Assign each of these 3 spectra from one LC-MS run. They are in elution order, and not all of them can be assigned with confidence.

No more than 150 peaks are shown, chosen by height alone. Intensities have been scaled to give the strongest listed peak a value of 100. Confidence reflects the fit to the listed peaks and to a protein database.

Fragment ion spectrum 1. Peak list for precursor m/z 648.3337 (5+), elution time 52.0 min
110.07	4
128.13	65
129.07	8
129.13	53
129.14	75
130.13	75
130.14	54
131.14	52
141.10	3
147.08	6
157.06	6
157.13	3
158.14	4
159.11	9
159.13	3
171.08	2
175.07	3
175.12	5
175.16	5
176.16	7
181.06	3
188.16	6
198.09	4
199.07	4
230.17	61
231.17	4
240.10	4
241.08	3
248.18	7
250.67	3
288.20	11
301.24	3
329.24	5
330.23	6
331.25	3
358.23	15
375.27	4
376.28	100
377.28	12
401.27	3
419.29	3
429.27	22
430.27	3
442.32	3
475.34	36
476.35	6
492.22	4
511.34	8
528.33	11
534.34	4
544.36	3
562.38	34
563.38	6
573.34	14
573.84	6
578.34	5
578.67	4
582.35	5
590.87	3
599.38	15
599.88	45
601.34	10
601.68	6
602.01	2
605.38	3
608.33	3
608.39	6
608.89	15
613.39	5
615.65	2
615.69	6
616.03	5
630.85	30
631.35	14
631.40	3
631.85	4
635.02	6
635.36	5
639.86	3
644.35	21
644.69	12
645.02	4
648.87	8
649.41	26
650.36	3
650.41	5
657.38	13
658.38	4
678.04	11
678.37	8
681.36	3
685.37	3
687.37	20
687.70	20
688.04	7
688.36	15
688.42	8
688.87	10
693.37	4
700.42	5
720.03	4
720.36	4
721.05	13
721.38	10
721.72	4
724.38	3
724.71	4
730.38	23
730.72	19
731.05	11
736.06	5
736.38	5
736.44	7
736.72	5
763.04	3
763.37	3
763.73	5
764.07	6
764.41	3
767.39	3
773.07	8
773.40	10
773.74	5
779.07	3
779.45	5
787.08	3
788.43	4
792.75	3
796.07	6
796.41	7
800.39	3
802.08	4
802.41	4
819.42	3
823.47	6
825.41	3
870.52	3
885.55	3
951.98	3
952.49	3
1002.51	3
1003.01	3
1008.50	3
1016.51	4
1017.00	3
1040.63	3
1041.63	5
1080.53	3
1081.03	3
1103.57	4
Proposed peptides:
  (+229.16)-QAVEMK(+229.16)NDK(+229.16)S(+79.97)EEEQSSSSVK(+229.16) as its M+1 isotope (prob. 45%)
  (+229.16)-QAVEMK(+229.16)N(+0.98)DK(+229.16)SEEEQS(+79.97)SSSVK(+229.16) (prob. 30%)
  (+229.16)-QAVEMK(+229.16)NDK(+229.16)SEEEQS(+79.97)SSSVK(+229.16) as its M+1 isotope (prob. 10%)
Fragment annotation (best match): y1 at 376.28, reporter at 129.14, reporter at 130.13, reporter at 128.13, tag ion at 230.17, reporter at 130.14, reporter at 129.13, reporter at 131.14, y2 at 475.34, y3 at 562.38, b2 at 429.27, b1 at 358.23, b6^2 at 573.34, b4 at 657.38, y1 iso1 at 377.28, b3 at 528.33, y5 at 736.44, b6^2 iso1 at 573.84, y3 iso1 at 563.38, y2 iso1 at 476.35, y6 at 823.47, a1 at 330.23, b4 iso1 at 658.38, tag ion iso1 at 231.17, y3-H2O at 544.36, y4-H2O at 631.40, b2 iso1 at 430.27, a2 at 401.27

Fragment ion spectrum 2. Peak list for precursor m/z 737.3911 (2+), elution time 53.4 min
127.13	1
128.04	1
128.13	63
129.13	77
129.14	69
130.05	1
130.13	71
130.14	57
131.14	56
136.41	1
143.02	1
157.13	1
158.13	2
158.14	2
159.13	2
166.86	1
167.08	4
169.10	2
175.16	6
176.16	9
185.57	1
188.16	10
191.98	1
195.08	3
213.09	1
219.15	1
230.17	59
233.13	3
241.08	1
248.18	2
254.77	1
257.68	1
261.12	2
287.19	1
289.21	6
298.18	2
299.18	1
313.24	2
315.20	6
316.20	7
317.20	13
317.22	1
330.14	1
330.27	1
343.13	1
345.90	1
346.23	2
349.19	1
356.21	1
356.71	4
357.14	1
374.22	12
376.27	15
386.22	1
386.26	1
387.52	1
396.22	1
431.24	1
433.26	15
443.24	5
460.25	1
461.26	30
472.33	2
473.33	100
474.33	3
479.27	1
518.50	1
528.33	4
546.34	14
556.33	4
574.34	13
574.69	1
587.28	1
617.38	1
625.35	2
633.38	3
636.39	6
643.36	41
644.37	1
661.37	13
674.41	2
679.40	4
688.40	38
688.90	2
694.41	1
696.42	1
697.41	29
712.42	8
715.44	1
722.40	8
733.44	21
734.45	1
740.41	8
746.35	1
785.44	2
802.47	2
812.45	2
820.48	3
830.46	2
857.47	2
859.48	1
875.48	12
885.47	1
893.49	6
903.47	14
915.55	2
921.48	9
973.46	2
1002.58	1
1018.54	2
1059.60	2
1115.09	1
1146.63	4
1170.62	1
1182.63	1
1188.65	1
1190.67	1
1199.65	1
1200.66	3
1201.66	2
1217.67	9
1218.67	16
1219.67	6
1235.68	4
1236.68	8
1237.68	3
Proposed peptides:
  (+229.16)-SGSIS(+79.97)PYPK(+229.16) (prob. 99%)
Monoisotopic mass: 1472.7682 Da
Mass error: -0.4 ppm
Backbone bonds with an ion: 8 of 8
Fragment annotation: y2 at 473.33, reporter at 129.13, reporter at 130.13, reporter at 129.14, reporter at 128.13, tag ion at 230.17, reporter at 130.14, reporter at 131.14, b5-H3PO4 at 643.36, precursor-H3PO4^2 at 688.40, b3 at 461.26, y4 at 733.44, y1 at 376.27, a3 at 433.26, b7-H3PO4 at 903.47, a4 at 546.34, b4 at 574.34, b1 at 317.20, b2 at 374.22, b6-H3PO4 at 740.41, y3 at 636.39, a1 at 289.21, b3-H2O at 443.24, b4-H2O at 556.33, internal PY-CO at 233.13, y2 iso1 at 474.33, y5-H3PO4 at 802.47, precursor-H3PO4^2 iso1 at 688.90, a2 at 346.23, internal PY at 261.12, y6-H3PO4 at 915.55, y8-H3PO4 at 1059.60, y4 iso1 at 734.45, y7-H3PO4 at 1002.58, b5-H3PO4 iso1 at 644.37, reporter at 127.13, b2-H2O at 356.21

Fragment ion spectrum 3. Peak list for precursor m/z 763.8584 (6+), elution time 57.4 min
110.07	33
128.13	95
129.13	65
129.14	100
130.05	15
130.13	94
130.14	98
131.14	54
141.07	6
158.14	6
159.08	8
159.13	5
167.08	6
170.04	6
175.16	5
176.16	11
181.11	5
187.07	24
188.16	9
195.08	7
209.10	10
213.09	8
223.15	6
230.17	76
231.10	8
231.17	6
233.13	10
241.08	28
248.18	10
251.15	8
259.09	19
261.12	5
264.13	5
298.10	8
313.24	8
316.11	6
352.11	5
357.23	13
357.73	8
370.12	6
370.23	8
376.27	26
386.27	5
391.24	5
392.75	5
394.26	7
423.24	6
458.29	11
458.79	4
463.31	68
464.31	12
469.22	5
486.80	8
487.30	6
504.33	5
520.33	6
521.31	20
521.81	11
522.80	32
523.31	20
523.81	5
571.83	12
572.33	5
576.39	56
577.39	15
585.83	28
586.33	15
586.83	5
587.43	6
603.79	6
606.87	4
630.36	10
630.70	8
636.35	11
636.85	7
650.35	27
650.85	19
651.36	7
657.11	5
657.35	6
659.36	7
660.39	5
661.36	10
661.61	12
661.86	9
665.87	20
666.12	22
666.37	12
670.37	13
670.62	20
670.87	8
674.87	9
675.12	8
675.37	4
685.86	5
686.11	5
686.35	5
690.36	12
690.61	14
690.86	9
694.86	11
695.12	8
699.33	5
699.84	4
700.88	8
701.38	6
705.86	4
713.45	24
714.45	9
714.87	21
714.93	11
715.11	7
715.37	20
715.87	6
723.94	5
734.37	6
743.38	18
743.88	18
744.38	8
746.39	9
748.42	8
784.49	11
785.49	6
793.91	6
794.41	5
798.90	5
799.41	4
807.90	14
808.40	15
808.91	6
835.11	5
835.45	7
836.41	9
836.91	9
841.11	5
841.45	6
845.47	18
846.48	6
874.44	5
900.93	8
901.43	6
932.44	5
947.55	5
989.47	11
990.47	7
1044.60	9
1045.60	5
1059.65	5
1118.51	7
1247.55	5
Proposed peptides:
  (+229.16)-K(+229.16)AEQGS(+79.97)EEEGEGEEEEEEGGESK(+229.16)ADDPYAHLSK(+229.16) as its M+2 isotope (prob. 99%)
Monoisotopic mass: 4575.1109 Da
Backbone bonds with an ion: 13 of 32
Fragment annotation: reporter at 129.14, reporter at 130.14, reporter at 128.13, reporter at 130.13, tag ion at 230.17, y2 at 463.31, reporter at 129.13, y3 at 576.39, reporter at 131.14, imm. H at 110.07, y7^2 at 522.80, b7-H3PO4^2 at 585.83, b8-H3PO4^2 at 650.35, y1 at 376.27, y4 at 713.45, b9-H3PO4^2 at 714.87, b6-H3PO4^2 at 521.31, y7^2 iso1 at 523.31, b9-H3PO4^2 iso1 at 715.37, b8-H3PO4^2 iso1 at 650.85, b10-H3PO4^2 iso1 at 743.88, b10-H3PO4^2 at 743.38, b7-H3PO4^2 iso1 at 586.33, y3 iso1 at 577.39, b11-H3PO4^2 iso1 at 808.40, b11-H3PO4^2 at 807.90, y4^2 at 357.23, y2 iso1 at 464.31, y5 at 784.49, b6-H3PO4^2 iso1 at 521.81, b4^2 at 458.29, y4 iso1 at 714.45, b12-H3PO4^2 iso1 at 836.91, b12-H3PO4^2 at 836.41, y7 at 1044.60, y4^2 iso1 at 357.73, b13-H3PO4^2 at 900.93, internal EEG-H2O at 298.10, b10-H3PO4^2 iso2 at 744.38, b5^2 at 486.80, y14^3 at 659.36, b3^2 at 394.26, b9-H3PO4^2 iso2 at 715.87, b1 at 587.43, b5^2 iso1 at 487.30, b13-H3PO4^2 iso1 at 901.43, y5 iso1 at 785.49, internal EEG at 316.11, b11-H3PO4^2 iso2 at 808.91, y2-H2O^2 at 223.15, tag ion iso1 at 231.17, y5^2 at 392.75, y7 iso1 at 1045.60, y7^2 iso2 at 523.81, b7-H3PO4^2 iso2 at 586.83, y6 at 947.55, internal PYAH at 469.22, b8^2 at 699.33, b8^2 iso1 at 699.84, b4^2 iso1 at 458.79

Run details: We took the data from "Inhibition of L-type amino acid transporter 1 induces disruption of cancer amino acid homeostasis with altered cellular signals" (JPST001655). The sample comes from Homo sapiens. Phosphoproteomics of three human biliary tract cancer cell lines treated briefly with the LAT1 inhibitor JPH203 versus untreated controls. Cells were treated for 15 or 30 minutes to find immediate phosphorylation signaling changes. Experimental condition: material: biliary tract cancer cells; strain: KKU-213; time: 30 min; extract: Fe(III)-IMAC phosphopeptide enrichment. Proteins were proteolysed with trypsin. Measurements were performed with Q Exactive as the instrument.